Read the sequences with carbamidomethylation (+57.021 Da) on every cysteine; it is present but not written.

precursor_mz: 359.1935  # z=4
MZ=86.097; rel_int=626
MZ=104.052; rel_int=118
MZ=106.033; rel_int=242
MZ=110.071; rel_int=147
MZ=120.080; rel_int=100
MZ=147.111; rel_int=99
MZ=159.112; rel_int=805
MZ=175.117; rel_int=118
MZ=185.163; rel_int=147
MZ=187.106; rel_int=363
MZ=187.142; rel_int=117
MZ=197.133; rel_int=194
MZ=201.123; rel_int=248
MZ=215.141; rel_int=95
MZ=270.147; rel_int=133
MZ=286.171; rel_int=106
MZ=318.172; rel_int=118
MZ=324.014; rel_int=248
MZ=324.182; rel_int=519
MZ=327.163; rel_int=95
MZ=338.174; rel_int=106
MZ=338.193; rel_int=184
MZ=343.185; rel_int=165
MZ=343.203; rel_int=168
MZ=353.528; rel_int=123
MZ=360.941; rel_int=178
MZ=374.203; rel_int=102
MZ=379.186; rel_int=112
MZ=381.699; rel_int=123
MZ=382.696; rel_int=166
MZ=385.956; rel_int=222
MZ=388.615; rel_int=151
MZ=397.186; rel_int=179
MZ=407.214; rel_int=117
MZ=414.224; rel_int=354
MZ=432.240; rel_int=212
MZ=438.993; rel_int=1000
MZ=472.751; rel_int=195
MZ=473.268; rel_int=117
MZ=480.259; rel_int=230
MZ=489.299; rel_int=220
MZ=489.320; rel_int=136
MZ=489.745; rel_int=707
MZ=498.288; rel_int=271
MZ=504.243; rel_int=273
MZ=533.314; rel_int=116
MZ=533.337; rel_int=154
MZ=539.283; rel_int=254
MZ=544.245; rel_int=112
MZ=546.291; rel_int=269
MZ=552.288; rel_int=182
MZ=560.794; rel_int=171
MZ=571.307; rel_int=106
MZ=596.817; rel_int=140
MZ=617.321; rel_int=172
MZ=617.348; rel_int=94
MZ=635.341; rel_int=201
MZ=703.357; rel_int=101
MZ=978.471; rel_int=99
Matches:
1) LGATIDVEHSHVR [99%]
Modifications: none
Chemical formula: C61H100N20O20
Precursor mass error: +1.8 ppm
Matched intensity: 28%
Backbone bonds with an ion: 8 of 12
Measured neutral mass: 1432.745 Da
Order not fixed by the main ion series: L1-A3, S10-V12
Labelled peaks:
86.097,immonium L/I
110.071,immonium H
175.117,y1
318.172,y5^2+
343.203,b4
382.696,y6^2+
480.259,y4-H2O
489.745,y8^2+
498.288,y4
546.291,y9^2+
571.307,b6
596.817,y10^2+
617.321,y5-H2O
635.341,y5
978.471,y8

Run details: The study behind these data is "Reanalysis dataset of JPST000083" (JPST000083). The origin of the sample is Homo sapiens. The sample: strain: 414C2 induced pluripotent stem cell line; material: cells. Cleaved with trypsin. Acquisition instrument: TripleTOF 5600.